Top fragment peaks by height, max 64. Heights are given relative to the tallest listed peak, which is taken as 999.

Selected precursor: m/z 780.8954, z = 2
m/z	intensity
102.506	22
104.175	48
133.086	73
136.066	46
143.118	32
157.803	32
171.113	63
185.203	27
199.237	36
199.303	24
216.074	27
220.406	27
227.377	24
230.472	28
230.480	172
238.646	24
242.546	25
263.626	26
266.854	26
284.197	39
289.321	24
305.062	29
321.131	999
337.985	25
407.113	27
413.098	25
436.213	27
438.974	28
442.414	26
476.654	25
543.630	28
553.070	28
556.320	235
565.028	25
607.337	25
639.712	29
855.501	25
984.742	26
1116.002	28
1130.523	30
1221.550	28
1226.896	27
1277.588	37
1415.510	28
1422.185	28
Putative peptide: AVIFEDC[+57.0215]AVPVANR (90%)
PTMs: carbamidomethylation on C7
Explained intensity: 16%
Protein: Isobutyryl-CoA dehydrogenase, mitochondrial (Acad8, Q9D7B6)
Protein's organism: Mus musculus
Observed mass: 1559.776 Da
Annotation:
102.506	22	n/a
104.175	48	n/a
133.086	73	n/a
136.066	46	n/a
143.118	32	a2
157.803	32	n/a
171.113	63	b2
185.203	27	n/a
199.237	36	n/a
199.303	24	n/a
216.074	27	n/a
220.406	27	n/a
227.377	24	n/a
230.472	28	n/a
230.480	172	n/a
238.646	24	n/a
242.546	25	n/a
263.626	26	n/a
266.854	26	n/a
284.197	39	b3
289.321	24	n/a
305.062	29	n/a
321.131	999	n/a
337.985	25	n/a
407.113	27	n/a
413.098	25	n/a
436.213	27	n/a
438.974	28	n/a
442.414	26	n/a
476.654	25	n/a
543.630	28	n/a
553.070	28	n/a
556.320	235	y5
565.028	25	n/a
607.337	25	n/a
639.712	29	n/a
855.501	25	n/a
984.742	26	n/a
1116.002	28	n/a
1130.523	30	y10
1221.550	28	n/a
1226.896	27	n/a
1277.588	37	y11
1415.510	28	n/a
1422.185	28	n/a

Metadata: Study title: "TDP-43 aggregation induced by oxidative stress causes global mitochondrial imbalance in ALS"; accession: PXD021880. The sample is from Mus musculus. The protease here was trypsin. The mass spectrometer was Q Exactive HF. Processing: isotope clusters collapsed and converted to charge 1; other peaks left as measured.